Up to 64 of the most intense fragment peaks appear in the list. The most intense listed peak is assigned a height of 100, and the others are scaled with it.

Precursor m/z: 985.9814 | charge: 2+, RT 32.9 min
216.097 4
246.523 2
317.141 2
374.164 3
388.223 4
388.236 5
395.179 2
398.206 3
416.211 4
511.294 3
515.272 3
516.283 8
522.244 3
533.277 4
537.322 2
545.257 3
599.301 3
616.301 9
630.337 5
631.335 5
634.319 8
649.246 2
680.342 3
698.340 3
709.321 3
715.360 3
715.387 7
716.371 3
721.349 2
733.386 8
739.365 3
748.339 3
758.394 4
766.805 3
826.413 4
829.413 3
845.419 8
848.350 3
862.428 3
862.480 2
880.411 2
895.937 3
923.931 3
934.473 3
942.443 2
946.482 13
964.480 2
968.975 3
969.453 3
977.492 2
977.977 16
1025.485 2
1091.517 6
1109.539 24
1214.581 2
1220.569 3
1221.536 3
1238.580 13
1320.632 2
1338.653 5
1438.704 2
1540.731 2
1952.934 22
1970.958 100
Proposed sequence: GFINTTVEYTSQNQVNR, probability 0.99
Mods: none | Elemental formula: C84H131N25O30 | Monoisotopic mass: 1969.9494 Da | Error: -0.6 ppm | Matched intensity: 61% | From protein: TonB-dependent outer membrane receptor (CCNA_01149, A0A0H3C8R7) | Order taken from the database: G1-T5, V15-R17
Marked peaks: 1970.958 is precursor+, 1109.539 is y9+, 1238.580 is y10+, 946.482 is y8+, 616.301 is b6-H2O+, 845.419 is y7+, 634.319 is b6+, 733.386 is b7+, 516.283 is y4+, 715.387 is b7-H2O+, 1091.517 is y9-H2O+, 388.236 is y3+, 630.337 is y5+, 533.277 is b5+, 758.394 is y6+, 1220.569 is y10-H2O+, 862.428 is b8+, 716.371 is b7-NH3+, 1221.536 is y10-NH3+, 1025.485 is b9+, 1320.632 is y11-NH3+, 1438.704 is y12+

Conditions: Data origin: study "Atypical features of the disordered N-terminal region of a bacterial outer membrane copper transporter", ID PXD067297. Species: Caulobacter vibrioides NA1000. The sample: strain: NA1000; medium: PYE. Cleaved with trypsin. The spectra were recorded on timsTOF Pro.